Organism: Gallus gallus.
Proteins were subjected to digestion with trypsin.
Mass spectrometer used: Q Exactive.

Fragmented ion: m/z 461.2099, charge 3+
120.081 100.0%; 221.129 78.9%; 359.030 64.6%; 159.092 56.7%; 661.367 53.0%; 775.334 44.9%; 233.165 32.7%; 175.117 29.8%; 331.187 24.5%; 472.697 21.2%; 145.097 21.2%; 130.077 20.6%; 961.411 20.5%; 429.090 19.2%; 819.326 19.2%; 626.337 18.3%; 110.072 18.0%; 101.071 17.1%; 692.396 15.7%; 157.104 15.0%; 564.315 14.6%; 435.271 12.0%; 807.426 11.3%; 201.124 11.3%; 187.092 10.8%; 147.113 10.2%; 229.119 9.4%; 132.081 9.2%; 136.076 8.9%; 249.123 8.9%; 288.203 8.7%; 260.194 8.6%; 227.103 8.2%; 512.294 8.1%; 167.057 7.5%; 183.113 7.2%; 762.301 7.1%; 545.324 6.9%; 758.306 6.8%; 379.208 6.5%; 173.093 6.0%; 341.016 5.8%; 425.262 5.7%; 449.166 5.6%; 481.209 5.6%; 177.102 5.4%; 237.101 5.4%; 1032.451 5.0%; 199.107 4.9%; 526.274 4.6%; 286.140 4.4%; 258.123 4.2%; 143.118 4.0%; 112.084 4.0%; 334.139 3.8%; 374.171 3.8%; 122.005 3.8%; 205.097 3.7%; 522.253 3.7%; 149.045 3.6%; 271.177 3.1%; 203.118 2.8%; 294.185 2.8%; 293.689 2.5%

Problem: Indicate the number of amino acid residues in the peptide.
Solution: 11 amino acid residues.

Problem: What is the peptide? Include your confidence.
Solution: {"TFTAWC[Methylthio]NSHLR": "99%"}

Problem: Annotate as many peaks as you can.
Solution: 110.072 -> Imm-H; 120.081 -> Imm-F; 145.097 -> internal-TA-CO; 159.092 -> Imm-W; 173.093 -> internal-TA; 175.117 -> y1; 221.129 -> a2; 249.123 -> b2; 258.123 -> internal-AW; 271.177 -> y2-NH3; 288.203 -> y2; 425.262 -> y3; 472.697 -> y7-NH3 2+; 481.209 -> y7 2+; 512.294 -> y4; 626.337 -> y5; 758.306 -> y6-NH3; 775.334 -> y6; 961.411 -> y7; 1032.451 -> y8
Probable co-eluting peptide: VGSC[Methylthio]FGFR, charge 2, m/z 459.70; its peaks: 379.208 -> y3; 526.274 -> y4; 762.301 -> y6; 819.326 -> y7